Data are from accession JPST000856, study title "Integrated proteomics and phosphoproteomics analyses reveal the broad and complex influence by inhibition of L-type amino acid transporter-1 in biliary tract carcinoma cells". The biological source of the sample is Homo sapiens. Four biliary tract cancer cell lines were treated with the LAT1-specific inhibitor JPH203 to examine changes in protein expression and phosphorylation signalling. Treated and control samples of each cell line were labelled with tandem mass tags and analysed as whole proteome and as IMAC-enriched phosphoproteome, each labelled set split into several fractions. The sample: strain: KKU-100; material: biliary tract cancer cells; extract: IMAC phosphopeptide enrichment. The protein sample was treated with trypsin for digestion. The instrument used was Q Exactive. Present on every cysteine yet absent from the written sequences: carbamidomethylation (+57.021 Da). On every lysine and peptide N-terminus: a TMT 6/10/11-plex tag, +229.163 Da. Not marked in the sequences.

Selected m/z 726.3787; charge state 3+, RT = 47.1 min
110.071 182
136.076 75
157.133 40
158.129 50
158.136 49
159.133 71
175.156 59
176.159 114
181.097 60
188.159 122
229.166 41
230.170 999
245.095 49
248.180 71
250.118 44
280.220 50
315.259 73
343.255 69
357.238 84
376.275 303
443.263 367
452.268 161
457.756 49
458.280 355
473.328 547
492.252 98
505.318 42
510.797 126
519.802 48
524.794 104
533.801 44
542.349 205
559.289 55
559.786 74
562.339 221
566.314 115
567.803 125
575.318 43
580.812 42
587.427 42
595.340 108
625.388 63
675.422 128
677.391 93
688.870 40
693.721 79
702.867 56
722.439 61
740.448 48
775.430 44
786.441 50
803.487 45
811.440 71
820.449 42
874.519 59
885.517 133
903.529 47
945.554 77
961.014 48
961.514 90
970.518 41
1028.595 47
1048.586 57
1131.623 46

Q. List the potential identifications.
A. IDHYRHT[Phospho]AAQLGEK
Reliability: 99%
Alternative assignments: none

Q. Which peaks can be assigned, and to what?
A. {"imm. H": 110.071, "imm. Y": 136.076, "whole tag": 230.170, "a1": 315.259, "b1": 343.255, "y1": 376.275, "b5²⁺": 457.756, "b2": 458.280, "y2": 505.318, "y3": 562.339, "b7-H3PO4²⁺": 567.803, "b3": 595.340, "y4": 675.422, "parent-H3PO4³⁺": 693.721, "b10-H3PO4²⁺": 702.867, "y5": 803.487, "y12-H3PO4²⁺": 811.440, "y6": 874.519, "y7": 945.554, "y8-H3PO4": 1028.595}

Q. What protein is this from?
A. Solute carrier family 12 member 2 (SLC12A2, P55011), residues 224 to 237.

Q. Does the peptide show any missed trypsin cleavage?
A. 1 altogether: after R5.